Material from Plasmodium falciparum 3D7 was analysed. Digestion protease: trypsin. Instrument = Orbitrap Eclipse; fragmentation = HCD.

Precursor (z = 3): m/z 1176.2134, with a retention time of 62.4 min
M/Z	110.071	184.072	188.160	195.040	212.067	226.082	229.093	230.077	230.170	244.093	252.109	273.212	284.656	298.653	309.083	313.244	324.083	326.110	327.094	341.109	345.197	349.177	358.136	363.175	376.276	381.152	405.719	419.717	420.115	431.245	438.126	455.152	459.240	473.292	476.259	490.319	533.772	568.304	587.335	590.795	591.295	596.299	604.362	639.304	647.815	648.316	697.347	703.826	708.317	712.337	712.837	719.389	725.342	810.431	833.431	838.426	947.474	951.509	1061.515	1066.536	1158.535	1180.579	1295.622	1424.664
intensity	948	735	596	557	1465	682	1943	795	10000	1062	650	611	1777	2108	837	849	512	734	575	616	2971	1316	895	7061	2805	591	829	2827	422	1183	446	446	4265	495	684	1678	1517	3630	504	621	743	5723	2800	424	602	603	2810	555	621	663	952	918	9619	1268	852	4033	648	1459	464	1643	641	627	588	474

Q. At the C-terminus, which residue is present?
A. Lysine (K)

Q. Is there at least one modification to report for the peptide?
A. Yes - a TMT 6/10/11-plex tag on the N-terminus and a TMT 6/10/11-plex tag on K26.

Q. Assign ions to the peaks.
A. 376.276 (y1 +K[+229.1629]) | 490.319 (y2 +N) | 604.362 (y3 +N) | 719.389 (y4 +D) | 833.431 (y5 +N) | 947.474 (y6 +N) | 1061.515 (y7 +N) | 345.197 (b1 +[+229.1629]-D) | 459.240 (b2 +N) | 596.299 (b3 +H) | 298.653 (b3++) | 725.342 (b4 +E) | 363.175 (b4++) | 838.426 (b5 +I) | 419.717 (b5++) | 951.509 (b6 +L) | 476.259 (b6++) | 1066.536 (b7 +D) | 533.772 (b7++) | 1180.579 (b8 +N) | 590.795 (b8++) | 647.815 (b9++ +N) | 712.337 (b10++ +E) | 473.292 (y2-NH3) | 587.335 (y3-NH3) | 1158.535 (y8-NH3) | 708.317 (b4-NH3) | 639.304 (b9-NH3++) | 703.826 (b10-NH3++) | 431.245 (a2) | 568.304 (a3) | 697.347 (a4) | 810.431 (a5) | 226.082 (internal NE-H2O) | 229.093 (internal NN) | 230.077 (internal DN) | 244.093 (internal NE) | 252.109 (internal NH) | 358.136 (internal NNE) | 381.152 (internal NHE) | 110.071 (imm H) | 230.170 (intact tag) | 591.295 (b8++ M+1) | 648.316 (b9++ M+1) | 712.837 (b10++ M+1)

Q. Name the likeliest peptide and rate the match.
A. [+229.1629]-DNHEILDNNEIMNNNENVNNNNDNNK[+229.1629], confident, 99%

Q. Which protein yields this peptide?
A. histone acetyltransferase (PF3D7_0416400, C0H4A7), residues 370 to 395.

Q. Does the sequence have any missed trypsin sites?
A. No, none.

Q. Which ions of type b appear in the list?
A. b1, b2, b3, b4, b5, b6, b7, b8, b9 and b10.

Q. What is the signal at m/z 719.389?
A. The peak at m/z 719.389 is assigned to y4, which represents the last 4 residues (DNNK), charge 1+.